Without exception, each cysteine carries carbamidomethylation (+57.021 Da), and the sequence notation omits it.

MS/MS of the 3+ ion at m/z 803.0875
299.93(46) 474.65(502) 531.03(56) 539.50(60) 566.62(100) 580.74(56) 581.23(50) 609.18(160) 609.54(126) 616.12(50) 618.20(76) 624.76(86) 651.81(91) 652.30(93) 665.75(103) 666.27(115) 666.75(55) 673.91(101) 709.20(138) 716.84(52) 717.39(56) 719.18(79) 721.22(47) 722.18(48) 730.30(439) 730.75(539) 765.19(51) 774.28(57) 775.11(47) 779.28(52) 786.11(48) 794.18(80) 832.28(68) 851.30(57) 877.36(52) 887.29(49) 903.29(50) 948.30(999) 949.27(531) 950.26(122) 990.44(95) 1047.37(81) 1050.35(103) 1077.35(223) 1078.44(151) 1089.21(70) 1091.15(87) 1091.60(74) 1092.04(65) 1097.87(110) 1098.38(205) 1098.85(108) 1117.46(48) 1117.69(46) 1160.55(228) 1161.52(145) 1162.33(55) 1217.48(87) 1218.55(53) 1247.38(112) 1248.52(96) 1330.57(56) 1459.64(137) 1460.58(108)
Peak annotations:
mz,ion
794.18,y6
851.30,y7 +G
948.30,y8 +P
474.65,y8^2
1077.35,y9 +E
1247.38,y11 +GI
624.76,y11^2
709.20,y13^2 +GI
1098.38,y20^2
877.36,b8
990.44,b9 +L
1047.37,b10 +G
1160.55,b11 +I
580.74,b11^2
1217.48,b12 +G
609.54,b12^2
1330.57,b13 +I
666.27,b13^2
1459.64,b14 +E
730.75,b14^2
779.28,b15^2 +P
1117.46,b21^2
949.27,y8 iso1
1078.44,y9 iso1
1161.52,b11 iso1
1218.55,b12 iso1
1248.52,y11 iso1
1460.58,b14 iso1
Leading candidate: LVGEDLHILGIGIEPGDDEFLR
Chance of being right: 99%
Other candidates: none in contention
Formula: C108H171N27O35
Calculated monoisotopic mass: 2406.2431 Da
Precursor mass error: -1.0 ppm
Share of listed intensity explained: 63%
Backbone bonds with an ion: 11 of 21
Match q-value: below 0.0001

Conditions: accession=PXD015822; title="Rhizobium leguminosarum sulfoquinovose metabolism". The sample originates from Rhizobium cf. leguminosarum. The sample: material: whole cell lysate; treatment: sulfoquinovose. The enzyme used for digestion was trypsin. Acquisition: CID on LTQ Orbitrap Elite. MS2 resolution: low (0.5 m/z tolerance).